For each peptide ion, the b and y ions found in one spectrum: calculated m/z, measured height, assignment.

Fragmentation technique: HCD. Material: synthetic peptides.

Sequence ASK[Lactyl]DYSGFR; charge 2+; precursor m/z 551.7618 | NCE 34
peak 159.076 63 b2
peak 175.119 175 y1
peak 322.187 35 y2
peak 359.193 27 b3
peak 379.209 119 y3
peak 466.241 303 y4
peak 472.727 107 y7^2+
peak 474.219 29 b4
peak 516.243 33 y8^2+
peak 629.304 548 y5
peak 744.331 999 y6
peak 944.447 288 y7
peak 1031.479 57 y8

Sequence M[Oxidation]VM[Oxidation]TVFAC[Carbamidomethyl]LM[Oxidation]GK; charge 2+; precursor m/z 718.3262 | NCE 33
peak 147.113 213 y1
peak 204.134 370 y2
peak 247.111 999 b2
peak 351.170 593 y3
peak 394.146 619 b3
peak 464.254 362 y4
peak 495.194 121 b4
peak 594.263 61 b5
peak 644.809 220 y11^2+

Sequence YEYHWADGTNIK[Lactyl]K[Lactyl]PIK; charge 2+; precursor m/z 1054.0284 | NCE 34
peak 147.113 315 y1
peak 260.197 144 y2
peak 293.113 263 b2
peak 357.250 999 y3
peak 557.366 437 y4
peak 593.235 467 b4
peak 757.482 268 y5
peak 779.315 316 b5
peak 826.444 107 y13^2+
peak 850.352 193 b6
peak 870.566 48 y6
peak 965.379 264 b7
peak 972.497 127 y15^2+
peak 984.609 76 y7
peak 1022.400 60 b8
peak 1142.678 249 y9
peak 1237.491 234 b10
peak 1257.705 227 y10
peak 1328.742 491 y11
peak 1350.575 170 b11
peak 1514.821 324 y12
peak 1550.691 170 b12
peak 1651.880 52 y13
peak 1750.807 127 b13

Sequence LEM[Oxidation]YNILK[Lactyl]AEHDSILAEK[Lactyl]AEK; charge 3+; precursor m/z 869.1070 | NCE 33
peak 147.113 344 y1
peak 243.134 963 b2
peak 276.155 191 y2
peak 347.193 305 y3
peak 390.169 521 b3
peak 547.309 419 y4
peak 656.841 276 y11^2+
peak 667.276 48 b5
peak 676.351 282 y5
peak 721.362 57 y12^2+
peak 747.388 773 y6
peak 756.881 170 y13^2+
peak 780.360 107 b6
peak 856.939 754 y14^2+
peak 860.472 534 y7
peak 893.444 52 b7
peak 913.481 999 y15^2+
peak 970.023 451 y16^2+
peak 973.556 128 y8
peak 1027.044 499 y17^2+
peak 1060.589 367 y9
peak 1108.576 496 y18^2+
peak 1175.615 460 y10
peak 1182.094 165 y19^2+
peak 1246.615 71 y20^2+
peak 1312.674 415 y11
peak 1441.717 259 y12
peak 1512.754 396 y13
peak 1712.870 132 y14
peak 1825.954 68 y15

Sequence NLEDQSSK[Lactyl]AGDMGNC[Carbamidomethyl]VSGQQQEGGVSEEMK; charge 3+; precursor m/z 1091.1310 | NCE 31
peak 147.113 317 y1
peak 228.134 514 b2
peak 278.153 469 y2
peak 312.139 45 y5^2+
peak 357.177 300 b3
peak 390.184 79 y7^2+
peak 407.196 344 y3
peak 472.204 145 b4
peak 483.216 10 y9^2+
peak 523.243 35 b9^2+
peak 536.238 231 y4
peak 600.262 181 b5
peak 611.274 97 y11^2+
peak 623.271 999 y5
peak 674.788 8 b12^2+
peak 675.304 34 y12^2+
peak 687.294 233 b6
peak 703.299 18 b13^2+
peak 703.814 42 y13^2+
peak 722.339 182 y6
peak 747.330 81 y14^2+
peak 774.326 54 b7
peak 779.360 211 y7
peak 836.382 914 y8
peak 961.896 24 b18^2+
peak 965.424 227 y9
peak 974.443 156 b8
peak 1045.480 159 b9
peak 1089.955 23 b20^2+
peak 1093.483 388 y10
peak 1102.501 37 b10
peak 1217.528 136 b11
peak 1221.542 194 y11
peak 1247.016 120 b23^2+
peak 1348.568 15 b12
peak 1349.600 68 y12
peak 1406.622 323 y13
peak 1493.654 538 y14
peak 1592.722 43 y15

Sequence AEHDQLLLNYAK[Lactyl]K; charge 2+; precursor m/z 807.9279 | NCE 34
peak 147.113 273 y1
peak 338.146 271 b3
peak 347.229 539 y2
peak 418.266 230 y3
peak 453.173 205 b4
peak 581.231 216 b5
peak 581.329 130 y4
peak 694.315 239 b6
peak 695.372 144 y5
peak 707.888 41 y11^2+
peak 807.400 185 b7
peak 808.456 999 y6
peak 920.484 83 b8
peak 921.540 102 y7
peak 1034.526 62 b9
peak 1034.625 51 y8
peak 1268.627 64 b11
peak 1277.710 46 y10

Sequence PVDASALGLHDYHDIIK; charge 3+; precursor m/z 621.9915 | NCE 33
peak 147.113 999 y1
peak 187.144 228 y3^2+
peak 197.128 971 b2
peak 260.197 518 y2
peak 312.155 558 b3
peak 313.187 45 y5^2+
peak 373.281 241 y3
peak 383.193 178 b4
peak 470.225 87 b5
peak 488.308 128 y4
peak 520.762 269 y8^2+
peak 541.262 119 b6
peak 577.304 80 y9^2+
peak 605.814 204 y10^2+
peak 625.367 114 y5
peak 662.356 183 y11^2+
peak 697.875 98 y12^2+
peak 741.391 201 y13^2+
peak 746.347 377 b14^2+
peak 776.910 265 y14^2+
peak 788.430 243 y6
peak 802.889 67 b15^2+
peak 834.423 770 y15^2+
peak 883.957 288 y16^2+
peak 903.457 284 y7
peak 1040.516 589 y8
peak 1153.600 147 y9
peak 1210.621 409 y10
peak 1323.706 218 y11

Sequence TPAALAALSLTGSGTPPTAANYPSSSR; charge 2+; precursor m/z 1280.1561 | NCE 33
peak 175.119 41 y1
peak 199.108 49 b2
peak 262.151 24 y2
peak 270.145 104 b3
peak 341.182 224 b4
peak 349.183 29 y3
peak 436.215 32 y4
peak 454.266 154 b5
peak 525.303 218 b6
peak 533.268 343 y5
peak 596.340 271 b7
peak 696.331 103 y6
peak 709.424 120 b8
peak 796.456 53 b9
peak 810.374 108 y7
peak 881.411 131 y8
peak 909.540 20 b10
peak 952.448 86 y9
peak 1053.496 15 y10
peak 1150.549 74 y11
peak 1247.601 999 y12
peak 1348.649 84 y13
peak 1405.671 198 y14
peak 1492.703 121 y15
peak 1549.724 283 y16
peak 1650.772 235 y17
peak 1763.856 76 y18
peak 1850.888 178 y19
peak 1963.972 54 y20

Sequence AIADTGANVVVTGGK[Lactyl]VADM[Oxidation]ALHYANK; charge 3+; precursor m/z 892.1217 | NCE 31
peak 147.113 183 y1
peak 185.128 999 b2
peak 256.166 122 b3
peak 261.156 144 y2
peak 332.193 118 y3
peak 371.193 26 b4
peak 472.240 95 b5
peak 495.256 187 y4
peak 529.262 156 b6
peak 575.271 176 y10^2+
peak 600.299 60 b7
peak 632.315 307 y5
peak 714.342 112 b8
peak 724.864 144 y12^2+
peak 745.399 90 y6
peak 781.885 77 y14^2+
peak 813.410 192 b9
peak 816.436 64 y7
peak 832.409 206 y15^2+
peak 881.943 30 y16^2+
peak 931.477 154 y17^2+
peak 963.472 84 y8
peak 1078.499 40 y9
peak 1102.062 26 y21^2+
peak 1112.595 11 b12
peak 1149.536 400 y10
peak 1152.586 37 y22^2+
peak 1210.100 161 y23^2+
peak 1226.638 9 b14
peak 1248.604 151 y11
peak 1264.626 16 b25^2+
peak 1505.742 74 y13
peak 1562.763 123 y14
peak 1663.811 100 y15
peak 1762.879 10 y16
peak 1861.948 119 y17
peak 1929.959 33 b20

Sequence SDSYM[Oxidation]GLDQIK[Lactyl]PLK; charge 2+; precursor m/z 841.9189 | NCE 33
peak 147.113 232 y1
peak 203.066 135 b2
peak 260.197 117 y2
peak 290.098 173 b3
peak 357.250 999 y3
peak 453.162 50 b4
peak 557.366 386 y4
peak 600.197 33 b5
peak 615.842 22 y10^2+
peak 657.218 25 b6
peak 670.450 90 y5
peak 770.303 26 b7
peak 798.403 191 y13^2+
peak 798.508 90 y6
peak 885.329 17 b8
peak 913.535 310 y7
peak 1013.388 26 b9
peak 1026.619 83 y8
peak 1083.641 599 y9
peak 1126.472 16 b10
peak 1230.676 173 y10
peak 1393.740 18 y11
peak 1480.772 11 y12

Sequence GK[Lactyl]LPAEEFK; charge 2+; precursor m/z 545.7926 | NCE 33
peak 147.113 229 y1
peak 258.145 999 b2
peak 294.181 83 y2
peak 312.155 52 y5^2+
peak 371.229 136 b3
peak 423.224 45 y3
peak 552.266 61 y4
peak 623.304 51 y5
peak 720.356 850 y6
peak 833.440 350 y7

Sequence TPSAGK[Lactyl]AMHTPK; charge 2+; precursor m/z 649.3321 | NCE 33
peak 147.113 959 y1
peak 199.108 98 b2
peak 244.166 115 y2
peak 286.140 340 b3
peak 506.766 999 y9^2+
peak 614.314 312 b6
peak 953.451 75 b9
peak 1012.524 888 y9
peak 1151.551 88 b11

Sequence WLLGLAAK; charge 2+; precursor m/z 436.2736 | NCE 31
peak 147.113 286 y1
peak 218.150 195 y2
peak 289.187 182 y3
peak 300.171 291 b2
peak 402.271 77 y4
peak 413.255 16 b3
peak 459.293 338 y5
peak 470.276 6 b4
peak 572.377 999 y6
peak 583.360 25 b5
peak 685.461 761 y7

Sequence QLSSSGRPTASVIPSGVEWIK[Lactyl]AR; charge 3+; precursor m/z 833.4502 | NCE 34
peak 175.119 128 y1
peak 242.150 68 b2
peak 246.156 28 y2
peak 329.182 29 b3
peak 446.272 79 y3
peak 536.773 48 b11^2+
peak 559.356 87 y4
peak 586.307 33 b12^2+
peak 607.830 119 y10^2+
peak 716.369 15 b7
peak 745.436 158 y5
peak 763.402 18 b16^2+
peak 874.478 196 y6
peak 973.547 44 y7
peak 1030.568 171 y8
peak 1072.538 83 b11
peak 1085.584 15 y20^2+
peak 1117.600 190 y9
peak 1129.100 197 y21^2+
peak 1171.607 210 b12
peak 1185.642 18 y22^2+
peak 1214.653 999 y10
peak 1284.691 222 b13
peak 1327.737 46 y11